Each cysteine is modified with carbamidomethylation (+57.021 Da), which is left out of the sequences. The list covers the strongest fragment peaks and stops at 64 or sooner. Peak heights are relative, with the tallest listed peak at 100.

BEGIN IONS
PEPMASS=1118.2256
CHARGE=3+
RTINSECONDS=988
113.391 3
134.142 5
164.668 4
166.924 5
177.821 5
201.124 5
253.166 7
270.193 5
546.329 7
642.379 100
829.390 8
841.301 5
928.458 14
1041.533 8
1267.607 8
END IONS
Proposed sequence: LRPSMDEVLNTLESTQASLYFAEDPPTSLK (about even, 60%) / something unlisted (about even, 40%)
Measured neutral mass: 3351.655 Da
Identified fragments:
201.124  int. SL
253.166  b2-NH3
270.193  b2
642.379  y6
829.390  b7
928.458  b8
1041.533  b9
1267.607  y11

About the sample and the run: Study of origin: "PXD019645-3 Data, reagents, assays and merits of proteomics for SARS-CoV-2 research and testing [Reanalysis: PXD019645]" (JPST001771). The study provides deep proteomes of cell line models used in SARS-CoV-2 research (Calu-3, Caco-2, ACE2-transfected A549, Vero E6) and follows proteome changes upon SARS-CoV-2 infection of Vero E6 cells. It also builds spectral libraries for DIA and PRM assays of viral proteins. Recorded for this sample: material: cells. Digested with trypsin. Run on Orbitrap Fusion Lumos.